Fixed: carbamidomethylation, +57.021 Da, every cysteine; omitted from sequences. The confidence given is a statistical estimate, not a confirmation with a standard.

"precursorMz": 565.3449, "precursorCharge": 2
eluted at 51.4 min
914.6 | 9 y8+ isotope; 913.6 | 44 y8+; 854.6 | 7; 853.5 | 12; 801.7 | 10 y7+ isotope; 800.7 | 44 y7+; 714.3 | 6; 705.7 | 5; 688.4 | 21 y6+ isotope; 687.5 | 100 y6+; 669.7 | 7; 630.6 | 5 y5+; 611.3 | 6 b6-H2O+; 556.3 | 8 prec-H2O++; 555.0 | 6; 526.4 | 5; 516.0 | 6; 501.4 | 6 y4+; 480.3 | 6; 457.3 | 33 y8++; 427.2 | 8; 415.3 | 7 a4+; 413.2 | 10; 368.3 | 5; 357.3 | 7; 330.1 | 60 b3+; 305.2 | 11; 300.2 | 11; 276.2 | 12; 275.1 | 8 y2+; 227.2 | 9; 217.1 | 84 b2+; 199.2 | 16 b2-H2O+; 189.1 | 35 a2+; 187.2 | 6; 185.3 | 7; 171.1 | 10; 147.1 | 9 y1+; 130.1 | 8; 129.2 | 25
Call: SELIGELLKK
Chance of being right: 99%
Mods: none
Elemental formula: C51H92N12O16
Calculated mass: 1128.6754 Da
Share of listed intensity explained: 73%
Bonds covered: 7 of 9
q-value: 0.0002
From protein: Protein translocase subunit SecA (secA, B7KUB4)
Neutral mass: 1128.675 Da
Order not fixed by the main ion series: S1-E2

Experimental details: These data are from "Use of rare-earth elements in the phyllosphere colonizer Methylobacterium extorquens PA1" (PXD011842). The sample analysed here came from Methylorubrum extorquens PA1. Protein cleavage by trypsin. MS2 spectra: HCD, acquired on Orbitrap Fusion. Fragment tolerance: 0.5 m/z.